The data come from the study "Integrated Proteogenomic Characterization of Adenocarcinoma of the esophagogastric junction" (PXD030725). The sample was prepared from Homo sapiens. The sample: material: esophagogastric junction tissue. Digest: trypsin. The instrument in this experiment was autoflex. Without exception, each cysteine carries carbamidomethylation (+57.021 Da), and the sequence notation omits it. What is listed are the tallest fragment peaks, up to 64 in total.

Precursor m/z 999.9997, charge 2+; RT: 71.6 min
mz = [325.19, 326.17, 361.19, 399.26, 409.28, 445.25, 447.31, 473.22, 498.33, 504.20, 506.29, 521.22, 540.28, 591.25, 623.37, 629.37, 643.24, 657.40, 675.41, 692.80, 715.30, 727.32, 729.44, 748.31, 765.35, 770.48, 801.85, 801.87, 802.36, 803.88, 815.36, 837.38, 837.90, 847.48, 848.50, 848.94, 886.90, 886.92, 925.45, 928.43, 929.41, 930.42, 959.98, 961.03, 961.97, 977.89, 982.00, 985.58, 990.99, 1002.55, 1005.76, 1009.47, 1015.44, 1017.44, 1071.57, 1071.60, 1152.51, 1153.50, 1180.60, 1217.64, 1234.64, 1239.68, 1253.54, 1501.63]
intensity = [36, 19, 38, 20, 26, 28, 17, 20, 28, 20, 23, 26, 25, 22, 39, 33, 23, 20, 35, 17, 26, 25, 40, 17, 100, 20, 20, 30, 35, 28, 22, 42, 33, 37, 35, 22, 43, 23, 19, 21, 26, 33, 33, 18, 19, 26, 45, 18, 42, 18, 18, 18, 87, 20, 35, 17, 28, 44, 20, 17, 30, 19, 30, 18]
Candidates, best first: {"LLVATTFTHSYPFCWR": 0.99}
Formula: C95H135N23O23S
Matched intensity: 34%
Bond coverage: 10 of 15
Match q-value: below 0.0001
Species: Homo sapiens
Neutral mass: 1997.985 Da
Residues whose order the peaks leave open: T6-F7, P12-C14, W15-R16
Marked peaks:
| m/z | ion |
|---|---|
| 361.19 | y2 |
| 473.22 | internal FTHS |
| 498.33 | b5 |
| 504.20 | y3-NH3 |
| 748.31 | y5-NH3 |
| 765.35 | y5 |
| 801.87 | y12++ |
| 837.38 | y13++ |
| 847.48 | b8 |
| 886.92 | y14++ |
| 928.43 | y6 |
| 990.99 | prec-H2O++ |
| 1015.44 | y7 |
| 1071.57 | b10 |
| 1152.51 | y8 |
| 1234.64 | b11 |
| 1253.54 | y9 |